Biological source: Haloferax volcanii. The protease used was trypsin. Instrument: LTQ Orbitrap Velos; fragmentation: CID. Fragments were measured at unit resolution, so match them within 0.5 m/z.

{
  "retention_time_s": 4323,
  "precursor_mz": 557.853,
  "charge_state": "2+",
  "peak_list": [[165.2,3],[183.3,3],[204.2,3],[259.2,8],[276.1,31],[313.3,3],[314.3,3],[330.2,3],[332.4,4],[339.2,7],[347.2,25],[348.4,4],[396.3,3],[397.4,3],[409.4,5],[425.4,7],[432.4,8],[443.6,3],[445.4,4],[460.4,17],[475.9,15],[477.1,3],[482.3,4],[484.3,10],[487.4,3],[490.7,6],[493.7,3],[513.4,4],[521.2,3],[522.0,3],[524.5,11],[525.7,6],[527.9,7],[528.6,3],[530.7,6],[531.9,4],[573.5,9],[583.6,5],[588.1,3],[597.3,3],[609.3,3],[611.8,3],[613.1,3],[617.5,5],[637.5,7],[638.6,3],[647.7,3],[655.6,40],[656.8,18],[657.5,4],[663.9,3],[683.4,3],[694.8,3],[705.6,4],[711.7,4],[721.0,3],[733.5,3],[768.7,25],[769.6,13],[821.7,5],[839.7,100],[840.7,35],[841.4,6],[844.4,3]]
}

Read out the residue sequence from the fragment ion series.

At charge 2+, a precursor m/z of 557.853 gives a neutral mass of 1113.691 Da.

y fragments, read from the C-terminus, starting with one water and one proton (19.018):
y2 204.2: +185.2 = tentatively A + N, or G + K/Q, order unknown
y3 332.4: +128.2 = K/Q
y4 445.4: +113.0 = L/I
y6 655.6: +210.2 = tentatively L/I + P, order unknown
y7 768.7: +113.1 = L/I
y8 839.7: +71.0 = A
Last y -> MH+ (whole peptide): 275.0 = tentatively F + K/Q, or K/Q + M(+15.99), order unknown

We read the b series from the N-terminus, starting from a proton (1.007):
b2 276.1: +275.1 = tentatively F + K/Q, or K/Q + M(+15.99), order unknown
b3 347.2: +71.1 = A
b4 460.4: +113.2 = L/I
b5 573.5: +113.1 = L/I

Given the precursor mass, the b ion at 573.5 and the y ion at 445.4 break bonds that are 96.8 apart: P

These singly charged ions give only part of the sequence: [275.1 Da]ALLPL(K/Q)[185.2 Da]. L is written for L/I.

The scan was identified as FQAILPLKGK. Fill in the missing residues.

275.1 = FQ (calculated 275.127)
185.2 = GK (calculated 185.116)
Its calculated mass is 1113.691 Da, and the precursor gives 1113.691.

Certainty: secure, 99%
Fragment annotation:
839.7	y8
655.6	y6
840.7	y8 iso1
276.1	b2
768.7	y7
347.2	b3
460.4	b4
769.6	y7 iso1
524.5	y5-H2O
484.3	y9^2
573.5	b5
259.2	b2-NH3
432.4	a4
445.4	y4
332.4	y3
314.3	y3-H2O
204.2	y2
330.2	b3-NH3